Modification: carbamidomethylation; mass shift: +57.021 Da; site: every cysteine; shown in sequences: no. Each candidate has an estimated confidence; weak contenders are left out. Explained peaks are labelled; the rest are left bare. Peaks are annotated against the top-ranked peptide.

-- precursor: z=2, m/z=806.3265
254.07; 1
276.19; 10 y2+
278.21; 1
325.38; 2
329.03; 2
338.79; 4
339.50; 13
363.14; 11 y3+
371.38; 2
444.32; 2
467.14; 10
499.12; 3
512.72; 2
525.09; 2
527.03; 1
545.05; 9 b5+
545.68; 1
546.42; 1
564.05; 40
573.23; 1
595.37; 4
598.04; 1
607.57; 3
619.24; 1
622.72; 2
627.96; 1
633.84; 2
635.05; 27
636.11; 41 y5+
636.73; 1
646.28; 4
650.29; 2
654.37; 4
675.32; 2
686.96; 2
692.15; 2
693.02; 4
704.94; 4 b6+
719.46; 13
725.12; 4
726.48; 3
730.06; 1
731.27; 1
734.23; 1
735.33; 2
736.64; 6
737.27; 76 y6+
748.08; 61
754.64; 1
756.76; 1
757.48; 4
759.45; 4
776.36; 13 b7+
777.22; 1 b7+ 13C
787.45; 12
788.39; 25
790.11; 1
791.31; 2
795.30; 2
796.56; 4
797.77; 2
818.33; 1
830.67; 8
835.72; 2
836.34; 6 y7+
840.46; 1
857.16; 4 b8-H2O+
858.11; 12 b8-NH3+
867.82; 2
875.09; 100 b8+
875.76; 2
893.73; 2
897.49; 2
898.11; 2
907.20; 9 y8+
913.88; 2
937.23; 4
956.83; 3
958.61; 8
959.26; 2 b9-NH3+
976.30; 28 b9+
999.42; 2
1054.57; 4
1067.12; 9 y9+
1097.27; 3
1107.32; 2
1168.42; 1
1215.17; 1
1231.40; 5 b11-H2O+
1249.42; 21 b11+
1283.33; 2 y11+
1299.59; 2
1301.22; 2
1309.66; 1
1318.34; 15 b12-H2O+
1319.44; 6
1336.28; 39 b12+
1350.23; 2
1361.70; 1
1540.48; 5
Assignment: NVDDTCAVTCLSPC [99%]
Modifications: only the fixed ones
Molecular formula: C62H102N18O26S3
Monoisotopic mass: 1610.6375 Da
Share of listed intensity explained: 53%
Bonds covered: 8 of 13
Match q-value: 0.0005
Protein's organism: Nephila pilipes
Specificity: one end was not made by the enzyme
Residues whose order the peaks leave open: N1-D3, D4-T5, C10-L11, P13-C14

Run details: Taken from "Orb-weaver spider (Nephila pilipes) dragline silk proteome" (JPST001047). The sample comes from Nephila pilipes. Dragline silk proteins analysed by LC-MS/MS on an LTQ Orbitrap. Conditions of this sample: material: dragline silk. Proteins were subjected to digestion with trypsin. Acquisition was done on LTQ Orbitrap. MS2 resolution: low (0.5 m/z tolerance).